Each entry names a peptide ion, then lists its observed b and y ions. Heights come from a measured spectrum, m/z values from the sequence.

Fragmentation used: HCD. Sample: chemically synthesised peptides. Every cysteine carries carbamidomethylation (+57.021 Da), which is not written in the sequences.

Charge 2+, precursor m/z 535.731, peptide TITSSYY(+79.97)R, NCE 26
175.119   2.0 (y1+)
215.139   31.0 (b2+)
316.187   6.0 (b3+)
418.149   2.0 (y2+)
428.665   7.0 (y6++)
581.212   6.0 (y3+)
668.244   15.0 (y4+)
755.276   22.0 (y5+)
856.324   100.0 (y6+)

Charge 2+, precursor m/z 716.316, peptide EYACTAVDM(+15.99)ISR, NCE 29
175.119   13.0 (y1+)
262.151   22.0 (y2+)
293.113   43.0 (b2+)
364.150   15.0 (b3+)
368.687   2.0 (y6++)
375.235   12.0 (y3+)
522.270   20.0 (y4+)
524.181   4.0 (b4+)
534.744   16.0 (y9++)
570.263   4.0 (y10++)
625.229   1.0 (b5+)
637.297   72.0 (y5+)
696.266   3.0 (b6+)
736.366   71.0 (y6+)
795.334   2.0 (b7+)
807.403   85.0 (y7+)
908.451   100.0 (y8+)
1068.481   59.0 (y9+)
1139.518   50.0 (y10+)

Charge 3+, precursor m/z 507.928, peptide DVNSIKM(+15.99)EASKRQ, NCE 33
147.076   8.0 (y1+)
215.103   50.0 (b2+)
259.656   5.0 (y4++)
295.174   11.0 (y5++)
303.178   8.0 (y2+)
329.146   10.0 (b3+)
359.696   2.0 (y6++)
416.178   6.0 (b4+)
431.272   6.0 (y3+)
433.213   10.0 (y7++)
497.261   39.0 (y8++)
518.305   27.0 (y4+)
529.262   1.0 (b5+)
553.803   21.0 (y9++)
589.342   14.0 (y5+)
597.319   45.0 (y10++)
654.340   100.0 (y11++)
718.384   11.0 (y6+)
865.420   8.0 (y7+)
933.435   1.0 (b8+)
993.515   4.0 (y8+)

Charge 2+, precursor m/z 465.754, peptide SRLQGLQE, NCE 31
148.060   37.0 (y1+)
244.140   8.0 (b2+)
271.656   9.0 (b5++)
276.119   12.0 (y2+)
328.198   4.0 (b6++)
357.224   4.0 (b3+)
485.283   27.0 (b4+)
542.305   82.0 (b5+)
655.389   100.0 (b6+)
783.447   39.0 (b7+)

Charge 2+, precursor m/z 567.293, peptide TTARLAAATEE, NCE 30
148.060   55.0 (y1+)
203.103   24.0 (b2+)
277.103   28.0 (y2+)
343.203   7.0 (b7++)
378.151   25.0 (y3+)
378.722   7.0 (b8++)
429.246   12.0 (b9++)
430.241   9.0 (b4+)
449.188   6.0 (y4+)
493.767   3.0 (b10++)
520.225   4.0 (y5+)
543.325   7.0 (b5+)
614.362   36.0 (b6+)
685.399   49.0 (b7+)
756.436   100.0 (b8+)
857.484   83.0 (b9+)
931.484   9.0 (y9+)
986.527   52.0 (b10+)

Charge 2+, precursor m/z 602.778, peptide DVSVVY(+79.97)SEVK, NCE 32
147.113   4.0 (y1+)
215.103   31.0 (b2+)
246.181   7.0 (y2+)
302.135   16.0 (b3+)
375.224   2.0 (y3+)
401.203   3.0 (b4+)
402.681   7.0 (y6++)
452.215   2.0 (y7++)
462.256   11.0 (y4+)
705.286   43.0 (y5+)
804.354   100.0 (y6+)
903.422   27.0 (y7+)
990.454   84.0 (y8+)

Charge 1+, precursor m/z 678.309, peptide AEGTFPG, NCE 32
173.092   100.0 (y2+)
201.087   26.0 (b2+)
258.108   17.0 (b3+)
320.160   40.0 (y3+)
359.156   28.0 (b4+)
478.230   26.0 (y5+)
506.225   11.0 (b5+)

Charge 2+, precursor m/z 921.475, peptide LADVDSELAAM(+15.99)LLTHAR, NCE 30
175.119   21.0 (y1+)
185.128   8.0 (b2+)
246.156   17.0 (y2+)
300.155   89.0 (b3+)
383.215   37.0 (y3+)
399.224   16.0 (b4+)
484.263   67.0 (y4+)
514.251   24.0 (b5+)
597.347   28.0 (y5+)
664.853   18.0 (y12++)
710.431   26.0 (y6+)
722.367   8.0 (y13++)
730.325   37.0 (b7+)
771.901   20.0 (y14++)
829.414   20.0 (y15++)
843.409   22.0 (b8+)
857.466   37.0 (y7+)
864.933   24.0 (y16++)
914.447   9.0 (b9+)
928.503   82.0 (y8+)
999.540   100.0 (y9+)
1112.625   57.0 (y10+)
1132.519   5.0 (b11+)
1241.667   22.0 (y11+)
1328.699   29.0 (y12+)
1443.726   36.0 (y13+)